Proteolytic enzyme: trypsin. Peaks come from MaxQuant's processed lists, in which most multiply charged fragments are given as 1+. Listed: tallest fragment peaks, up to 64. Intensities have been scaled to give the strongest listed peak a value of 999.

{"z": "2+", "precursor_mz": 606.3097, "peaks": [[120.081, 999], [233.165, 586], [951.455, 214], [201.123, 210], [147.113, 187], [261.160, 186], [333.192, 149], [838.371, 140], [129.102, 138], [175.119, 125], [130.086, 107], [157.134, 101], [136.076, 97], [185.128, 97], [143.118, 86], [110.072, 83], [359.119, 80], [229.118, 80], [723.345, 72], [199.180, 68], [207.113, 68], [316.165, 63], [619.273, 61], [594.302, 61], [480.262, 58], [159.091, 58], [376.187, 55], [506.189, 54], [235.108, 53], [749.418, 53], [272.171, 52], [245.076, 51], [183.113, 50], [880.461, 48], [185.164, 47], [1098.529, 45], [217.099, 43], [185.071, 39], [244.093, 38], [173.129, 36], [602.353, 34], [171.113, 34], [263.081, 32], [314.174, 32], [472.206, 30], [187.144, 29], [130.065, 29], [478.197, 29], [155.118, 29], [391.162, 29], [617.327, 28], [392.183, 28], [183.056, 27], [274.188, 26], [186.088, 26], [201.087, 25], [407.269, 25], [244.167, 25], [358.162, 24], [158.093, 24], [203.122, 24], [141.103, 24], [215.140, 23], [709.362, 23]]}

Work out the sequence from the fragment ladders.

For precursor m/z 606.3097 and charge 2+: neutral mass 1210.605 Da.

y series, read from the C-terminus, beginning at water plus a proton (19.018):
y1 147.113: +128.095 = K
y2 333.192: +186.079 = W
y3 480.262: +147.070 = F
y4 594.302: +114.040 = N
y5 723.345: +129.043 = E
y6 838.371: +115.026 = D
y7 951.455: +113.084 = L/I
y8 1098.529: +147.074 = F
Difference between MH+ and the last y ion: 113.08 = L/I

Answer: the peptide is IFLDENFWK, with calculated mass 1210.602 Da. Caveat: nothing in these steps tells L from I.

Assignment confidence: 0.99
Interpreted peaks: F immonium (120.081); a2+ (233.165); y7+ (951.455); internal LD-CO (201.123); y1+ (147.113); b2+ (261.160); y2+ (333.192); y6+ (838.371); y1-H2O+ (129.102); y1-NH3+ (130.086); internal DEN (359.119); internal LD (229.118); y5+ (723.345); y2-NH3+ (316.165); y4+ (594.302); y3+ (480.262); W immonium (159.091); internal FLD (376.187); internal DENF (506.189); internal DE (245.076); y8+ (1098.529); internal EN (244.093); internal LDEN (472.206); internal ENF (391.162); internal LDE (358.162)